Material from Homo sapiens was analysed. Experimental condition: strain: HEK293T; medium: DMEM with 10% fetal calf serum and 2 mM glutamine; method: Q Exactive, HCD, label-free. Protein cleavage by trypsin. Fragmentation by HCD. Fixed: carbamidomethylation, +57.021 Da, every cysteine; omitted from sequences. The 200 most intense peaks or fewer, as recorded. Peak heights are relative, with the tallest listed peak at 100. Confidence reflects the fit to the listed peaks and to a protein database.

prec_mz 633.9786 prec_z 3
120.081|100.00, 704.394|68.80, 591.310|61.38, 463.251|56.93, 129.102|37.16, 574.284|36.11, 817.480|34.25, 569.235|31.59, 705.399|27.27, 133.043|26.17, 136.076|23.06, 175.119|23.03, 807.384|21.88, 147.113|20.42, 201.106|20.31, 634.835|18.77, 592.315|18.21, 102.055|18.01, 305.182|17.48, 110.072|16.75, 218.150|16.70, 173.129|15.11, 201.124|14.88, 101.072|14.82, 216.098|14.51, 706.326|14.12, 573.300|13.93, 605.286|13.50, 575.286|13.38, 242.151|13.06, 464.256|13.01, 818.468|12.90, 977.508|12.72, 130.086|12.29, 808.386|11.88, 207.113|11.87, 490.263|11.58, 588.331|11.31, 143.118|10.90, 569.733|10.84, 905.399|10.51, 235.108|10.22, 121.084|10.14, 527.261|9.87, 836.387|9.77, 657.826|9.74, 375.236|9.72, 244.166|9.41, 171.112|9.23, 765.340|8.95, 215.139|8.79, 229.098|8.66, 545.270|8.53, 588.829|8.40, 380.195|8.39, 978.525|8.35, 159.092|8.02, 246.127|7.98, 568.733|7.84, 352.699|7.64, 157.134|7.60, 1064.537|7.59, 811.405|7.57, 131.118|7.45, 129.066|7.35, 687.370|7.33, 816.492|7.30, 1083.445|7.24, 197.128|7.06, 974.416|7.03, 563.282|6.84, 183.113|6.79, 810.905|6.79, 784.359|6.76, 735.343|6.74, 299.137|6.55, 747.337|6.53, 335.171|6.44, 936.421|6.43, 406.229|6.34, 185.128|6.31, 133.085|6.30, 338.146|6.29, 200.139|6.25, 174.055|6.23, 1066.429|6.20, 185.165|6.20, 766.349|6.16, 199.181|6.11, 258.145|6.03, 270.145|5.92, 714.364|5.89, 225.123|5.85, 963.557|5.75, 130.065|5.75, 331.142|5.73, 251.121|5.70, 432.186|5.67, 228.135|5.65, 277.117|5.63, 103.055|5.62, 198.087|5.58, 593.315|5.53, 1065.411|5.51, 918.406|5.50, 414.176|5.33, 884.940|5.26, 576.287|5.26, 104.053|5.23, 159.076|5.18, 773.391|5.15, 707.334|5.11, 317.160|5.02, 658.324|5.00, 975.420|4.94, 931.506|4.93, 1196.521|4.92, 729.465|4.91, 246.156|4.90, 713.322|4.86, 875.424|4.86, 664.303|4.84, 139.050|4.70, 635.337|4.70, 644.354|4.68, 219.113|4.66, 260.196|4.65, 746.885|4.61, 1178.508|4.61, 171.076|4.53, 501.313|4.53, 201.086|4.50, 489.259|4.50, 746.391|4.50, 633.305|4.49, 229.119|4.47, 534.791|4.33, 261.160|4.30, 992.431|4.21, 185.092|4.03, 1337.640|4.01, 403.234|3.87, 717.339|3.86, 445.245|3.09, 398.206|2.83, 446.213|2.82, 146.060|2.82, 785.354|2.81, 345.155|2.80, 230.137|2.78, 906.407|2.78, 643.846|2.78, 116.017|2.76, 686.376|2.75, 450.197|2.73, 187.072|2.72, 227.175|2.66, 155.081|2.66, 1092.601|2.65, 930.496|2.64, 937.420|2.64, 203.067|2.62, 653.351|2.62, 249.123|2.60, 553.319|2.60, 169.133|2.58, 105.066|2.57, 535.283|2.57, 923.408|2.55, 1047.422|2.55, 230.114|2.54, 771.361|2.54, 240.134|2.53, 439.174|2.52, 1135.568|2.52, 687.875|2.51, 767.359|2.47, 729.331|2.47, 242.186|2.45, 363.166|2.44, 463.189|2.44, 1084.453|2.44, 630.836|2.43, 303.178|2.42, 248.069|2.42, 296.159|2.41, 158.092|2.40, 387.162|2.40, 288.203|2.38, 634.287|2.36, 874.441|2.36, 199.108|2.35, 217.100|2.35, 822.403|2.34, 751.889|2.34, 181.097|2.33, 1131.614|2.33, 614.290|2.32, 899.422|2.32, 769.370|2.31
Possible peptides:
#1 AGSFSISDASCLLQGTSAK, very strong
Chemical formula: C79H130N22O30S
Theoretical neutral mass: 1898.9044 Da
Precursor mass error: +5.0 ppm
From protein: Transcriptional activator GLI3 (GLI3, P10071)
Order not fixed by the main ion series: A1-G2, S7-D8
Peak identities:
a2: 101.07
imm. F: 120.08
imm. F M+1: 121.08
b2: 129.07
y1-H2O: 129.10
y1-NH3: 130.09
imm. C(cam): 133.04
y1: 147.11
int AS: 159.08
int DA: 187.07
b3-H2O: 198.09
int LL-CO: 199.18
y2-H2O: 200.14
y2-NH3: 201.12
int SD: 203.07
int SF-CO: 207.11
b3: 216.10
b3 M+1: 217.10
y2: 218.15
int LL: 227.18
int SF: 235.11
int LQ: 242.15
int SC: 248.07
y6^2+: 296.16
y3: 305.18
a4: 335.17
b4-H2O: 345.16
y7^2+: 352.70
b4: 363.17
y4: 406.23
b5-H2O: 432.19
y5-H2O: 445.25
b5: 450.20
y5: 463.25
y5 M+1: 464.26
y9^2+: 489.26
b6-H2O: 545.27
b6: 563.28
y6-H2O: 573.30
y6-NH3: 574.28
y6-NH3 M+1: 575.29
y6-NH3 M+2: 576.29
y6: 591.31
y6 M+1: 592.32
y6 M+2: 593.32
y7-H2O: 686.38
y7-NH3: 687.37
y7: 704.39
y7 M+1: 705.40
b8-H2O: 747.34
b8: 765.34
b8 M+1: 766.35
a9: 808.39
y8: 817.48
b9: 836.39
b10-H2O: 905.40
b10-H2O M+1: 906.41
b10: 923.41
y9: 977.51
y10: 1064.54
b11: 1083.45
b11 M+1: 1084.45
y11: 1135.57
b12-H2O: 1178.51
b12: 1196.52
y13: 1337.64